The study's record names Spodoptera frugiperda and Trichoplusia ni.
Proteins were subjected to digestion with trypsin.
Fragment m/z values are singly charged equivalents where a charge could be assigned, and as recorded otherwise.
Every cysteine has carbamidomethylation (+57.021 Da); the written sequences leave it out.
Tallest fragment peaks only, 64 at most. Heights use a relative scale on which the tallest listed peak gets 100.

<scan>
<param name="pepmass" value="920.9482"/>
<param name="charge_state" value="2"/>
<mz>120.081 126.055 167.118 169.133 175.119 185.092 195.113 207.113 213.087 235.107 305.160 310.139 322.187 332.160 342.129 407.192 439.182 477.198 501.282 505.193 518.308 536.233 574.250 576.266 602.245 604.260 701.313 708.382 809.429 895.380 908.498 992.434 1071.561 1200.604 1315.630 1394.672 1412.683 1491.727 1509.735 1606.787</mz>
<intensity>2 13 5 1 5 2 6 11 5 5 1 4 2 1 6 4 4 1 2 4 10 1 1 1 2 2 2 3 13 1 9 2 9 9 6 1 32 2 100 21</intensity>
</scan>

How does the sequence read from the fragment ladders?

The precursor ion at m/z 920.9482 carries charge 2+, so its neutral mass is 1839.882 Da.

Take water plus a proton (19.018) as the start and read the y series from the C-terminus:
y1 175.119: +156.101 = R
y2 322.187: +147.068 = F
y4 518.308: +196.121 = a gap that fits P + V (order open)
y5 708.382: +190.074 = W(+3.99)
y6 809.429: +101.047 = T
y7 908.498: +99.069 = V
y8 1071.561: +163.063 = Y
y9 1200.604: +129.043 = E
y10 1315.630: +115.026 = D
y11 1412.683: +97.053 = P
y12 1509.735: +97.052 = P
y13 1606.787: +97.052 = P
The gap from the last y ion to the whole peptide (MH+) is 234.10, which corresponds to a gap that fits A + Y, or F + S, or H + P (order open)

b ladder, starting at 1.007 for a proton, read from the N-terminus:
b2 235.107: +234.100 = a gap that fits A + Y, or F + S, or H + P (order open)
b3 332.160: +97.053 = P

Sequence with mass gaps: [234.100]PPPDEYVTW[Trp->Kynurenin][196.121]FR.

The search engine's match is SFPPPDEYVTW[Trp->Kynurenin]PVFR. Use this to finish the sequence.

- SF: calculated 234.100, observed 234.100
- PV: calculated 196.121, observed 196.121
The peptide's calculated mass is 1839.883 Da.

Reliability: 90%
Matched peaks:
mz,ion
120.08,imm F
167.12,internal PP-CO
175.12,y1
185.09,internal PD-CO
195.11,internal PP
207.11,a2
213.09,internal PD
235.11,b2
305.16,y2-NH3
310.14,internal PPD
322.19,y2
332.16,b3
342.13,internal PDE
407.19,internal PPPD
439.18,internal PPDE
501.28,y4-NH3
505.19,internal PDEY
518.31,y4
536.23,internal PPPDE
602.25,internal PPDEY
604.26,internal PDEYV
701.31,internal PPDEYV
708.38,y5
809.43,y6
908.50,y7
1071.56,y8
1200.60,y9
1315.63,y10
1394.67,y11-H2O
1412.68,y11
1491.73,y12-H2O
1509.74,y12
1606.79,y13